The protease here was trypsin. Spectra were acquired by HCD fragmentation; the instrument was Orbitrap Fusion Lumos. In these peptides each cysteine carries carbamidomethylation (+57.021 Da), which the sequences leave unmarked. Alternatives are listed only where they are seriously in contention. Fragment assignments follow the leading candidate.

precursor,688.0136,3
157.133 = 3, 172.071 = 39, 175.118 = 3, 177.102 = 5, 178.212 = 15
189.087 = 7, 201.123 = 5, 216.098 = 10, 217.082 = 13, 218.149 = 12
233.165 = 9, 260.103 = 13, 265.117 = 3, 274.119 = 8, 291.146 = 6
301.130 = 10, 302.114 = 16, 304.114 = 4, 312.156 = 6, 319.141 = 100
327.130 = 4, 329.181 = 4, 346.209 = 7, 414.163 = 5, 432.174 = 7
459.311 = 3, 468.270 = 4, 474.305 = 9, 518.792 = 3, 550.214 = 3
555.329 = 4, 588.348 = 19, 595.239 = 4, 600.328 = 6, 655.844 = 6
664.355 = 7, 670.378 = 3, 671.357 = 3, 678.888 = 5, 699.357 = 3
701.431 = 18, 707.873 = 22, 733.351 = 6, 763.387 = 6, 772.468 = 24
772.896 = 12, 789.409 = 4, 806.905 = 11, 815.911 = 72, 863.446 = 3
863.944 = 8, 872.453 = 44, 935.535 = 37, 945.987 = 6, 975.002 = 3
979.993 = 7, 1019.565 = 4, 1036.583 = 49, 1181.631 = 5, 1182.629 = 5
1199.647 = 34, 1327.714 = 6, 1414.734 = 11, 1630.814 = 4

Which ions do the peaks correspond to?
- 172.071: b2
- 189.087: internal SE-CO
- 201.123: y2-NH3
- 216.098: internal SQ
- 217.082: internal SE
- 218.149: y2
- 265.117: internal YT
- 291.146: a3
- 301.130: b3-H2O
- 302.114: b3-NH3
- 304.114: internal SES
- 319.141: b3
- 329.181: y3-NH3
- 346.209: y3
- 432.174: internal SESQ
- 468.270: y8 2+
- 474.305: y4
- 518.792: y9 2+
- 588.348: y5
- 600.328: y10 2+
- 655.844: y11-NH3 2+
- 664.355: y11 2+
- 699.357: y12-NH3 2+
- 701.431: y6
- 707.873: y12 2+
- 763.387: y13-H2O 2+
- 772.468: y7
- 806.905: y14-H2O 2+
- 815.911: y14 2+
- 863.446: y15-H2O 2+
- 863.944: y15-NH3 2+
- 872.453: y15 2+
- 935.535: y8
- 945.987: y16 2+
- 1019.565: y9-NH3
- 1036.583: y9
- 1181.631: y10-H2O
- 1182.629: y10-NH3
- 1199.647: y10
- 1327.714: y11
- 1414.734: y12
- 1630.814: y14

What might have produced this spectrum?
NGFISESQYTYALNKQAK 99%

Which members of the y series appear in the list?
y2, y3, y4, y5, y6, y7, y8, y9, y10, y11, y12, y14, y15 and y16.